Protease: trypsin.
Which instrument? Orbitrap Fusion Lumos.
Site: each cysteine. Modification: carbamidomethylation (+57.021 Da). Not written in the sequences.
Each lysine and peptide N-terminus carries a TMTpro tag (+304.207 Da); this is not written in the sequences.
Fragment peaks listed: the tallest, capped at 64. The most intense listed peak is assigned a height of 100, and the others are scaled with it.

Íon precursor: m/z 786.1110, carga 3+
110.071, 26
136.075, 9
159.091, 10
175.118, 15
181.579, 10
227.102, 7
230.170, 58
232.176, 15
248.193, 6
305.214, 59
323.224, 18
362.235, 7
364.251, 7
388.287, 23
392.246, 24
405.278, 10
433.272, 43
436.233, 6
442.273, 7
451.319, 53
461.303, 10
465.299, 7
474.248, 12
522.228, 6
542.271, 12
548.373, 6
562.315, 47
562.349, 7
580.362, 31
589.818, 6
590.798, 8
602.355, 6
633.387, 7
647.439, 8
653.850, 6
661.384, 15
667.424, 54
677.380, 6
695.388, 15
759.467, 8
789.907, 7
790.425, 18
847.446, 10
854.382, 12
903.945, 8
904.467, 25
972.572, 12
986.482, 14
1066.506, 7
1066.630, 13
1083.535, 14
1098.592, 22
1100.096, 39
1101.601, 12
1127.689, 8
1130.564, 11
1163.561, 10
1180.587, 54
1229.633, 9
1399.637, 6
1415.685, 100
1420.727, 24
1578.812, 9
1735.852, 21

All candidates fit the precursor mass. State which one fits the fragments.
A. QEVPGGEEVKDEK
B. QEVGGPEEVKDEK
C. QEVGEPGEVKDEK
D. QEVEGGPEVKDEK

The answer is D.

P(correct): 99%
Ions assigned: y1+ 451.32, y2+ 580.36, y3+ 695.39, y4+ 1127.69, b1+ 433.27, b2+ 562.32, b3+ 661.38, b4+ 790.43, b5+ 847.45, b6+ 904.47, b8+ 1130.56, b9+ 1229.63, y2-H2O+ 562.35, y3-H2O+ 677.38, a1+ 405.28, a3+ 633.39, intact tag 305.21